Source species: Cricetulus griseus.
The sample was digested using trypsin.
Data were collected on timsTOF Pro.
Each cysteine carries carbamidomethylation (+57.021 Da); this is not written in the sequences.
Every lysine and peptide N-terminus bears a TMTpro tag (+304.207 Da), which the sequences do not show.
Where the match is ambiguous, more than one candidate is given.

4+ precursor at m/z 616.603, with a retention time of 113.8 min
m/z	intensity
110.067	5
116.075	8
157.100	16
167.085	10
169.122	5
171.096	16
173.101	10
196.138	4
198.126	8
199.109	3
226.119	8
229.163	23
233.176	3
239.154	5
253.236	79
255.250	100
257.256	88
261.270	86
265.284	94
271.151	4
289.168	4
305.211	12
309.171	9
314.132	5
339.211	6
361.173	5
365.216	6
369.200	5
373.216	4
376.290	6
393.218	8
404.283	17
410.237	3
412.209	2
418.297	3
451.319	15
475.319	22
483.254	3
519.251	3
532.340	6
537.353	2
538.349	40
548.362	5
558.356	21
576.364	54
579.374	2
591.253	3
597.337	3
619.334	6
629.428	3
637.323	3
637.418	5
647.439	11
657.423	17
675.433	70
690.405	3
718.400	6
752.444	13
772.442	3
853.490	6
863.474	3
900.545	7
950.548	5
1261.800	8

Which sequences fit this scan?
{"VATVPQLATSGPSPTDVSK": 0.99}

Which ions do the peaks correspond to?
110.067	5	?
116.075	8	?
157.100	16	?
167.085	10	?
169.122	5	?
171.096	16	?
173.101	10	?
196.138	4	?
198.126	8	?
199.109	3	?
226.119	8	?
229.163	23	?
233.176	3	?
239.154	5	?
253.236	79	?
255.250	100	?
257.256	88	?
261.270	86	?
265.284	94	?
271.151	4	?
289.168	4	?
305.211	12	tag ion
309.171	9	?
314.132	5	int. PTD
339.211	6	?
361.173	5	?
365.216	6	?
369.200	5	?
373.216	4	?
376.290	6	a1
393.218	8	?
404.283	17	b1
410.237	3	int. PQLA
412.209	2	?
418.297	3	?
451.319	15	y1
475.319	22	b2
483.254	3	?
519.251	3	?
532.340	6	?
537.353	2	?
538.349	40	y2
548.362	5	?
558.356	21	b3-H2O
576.364	54	b3
579.374	2	?
591.253	3	?
597.337	3	?
619.334	6	?
629.428	3	?
637.323	3	?
637.418	5	y3
647.439	11	a4
657.423	17	b4-H2O
675.433	70	b4
690.405	3	?
718.400	6	?
752.444	13	y4
772.442	3	?
853.490	6	y5
863.474	3	?
900.545	7	b6
950.548	5	y6
1261.800	8	?

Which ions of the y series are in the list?
y1, y2, y3, y4, y5 and y6.